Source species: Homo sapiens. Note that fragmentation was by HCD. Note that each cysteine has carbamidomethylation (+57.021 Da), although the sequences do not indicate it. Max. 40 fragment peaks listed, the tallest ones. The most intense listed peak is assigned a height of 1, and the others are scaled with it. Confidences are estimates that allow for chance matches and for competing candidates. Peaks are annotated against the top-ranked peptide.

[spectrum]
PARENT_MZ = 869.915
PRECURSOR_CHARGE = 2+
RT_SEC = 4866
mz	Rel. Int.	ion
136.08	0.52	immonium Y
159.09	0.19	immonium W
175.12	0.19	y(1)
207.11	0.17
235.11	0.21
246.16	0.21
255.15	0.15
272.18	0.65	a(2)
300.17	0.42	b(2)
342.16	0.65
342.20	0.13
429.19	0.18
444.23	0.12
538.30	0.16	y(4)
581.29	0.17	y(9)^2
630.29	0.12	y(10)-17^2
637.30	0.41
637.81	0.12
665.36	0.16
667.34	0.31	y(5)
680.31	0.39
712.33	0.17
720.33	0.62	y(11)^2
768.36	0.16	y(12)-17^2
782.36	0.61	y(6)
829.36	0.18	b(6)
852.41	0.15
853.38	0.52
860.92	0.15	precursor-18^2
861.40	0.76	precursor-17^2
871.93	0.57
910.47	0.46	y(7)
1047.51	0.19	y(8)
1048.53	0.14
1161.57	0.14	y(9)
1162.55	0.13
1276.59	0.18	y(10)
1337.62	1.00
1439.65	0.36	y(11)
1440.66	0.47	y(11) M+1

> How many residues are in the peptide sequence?
Length: 13 residues.

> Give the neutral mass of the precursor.
With 1.00728 as the proton mass, (m/z − 1.00728) × 2 = 1737.815 Da.

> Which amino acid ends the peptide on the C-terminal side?
The residue is arginine (R).

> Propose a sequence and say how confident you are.
WLYDNHKDESYLR, probability 0.99

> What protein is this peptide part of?
H/ACA ribonucleoprotein complex subunit DKC1 (DKC1, O60832), residues 271 to 283.

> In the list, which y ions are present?
y1, y4, y5, y6, y7, y8, y9, y10 and y11.

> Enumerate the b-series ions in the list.
b2 and b6.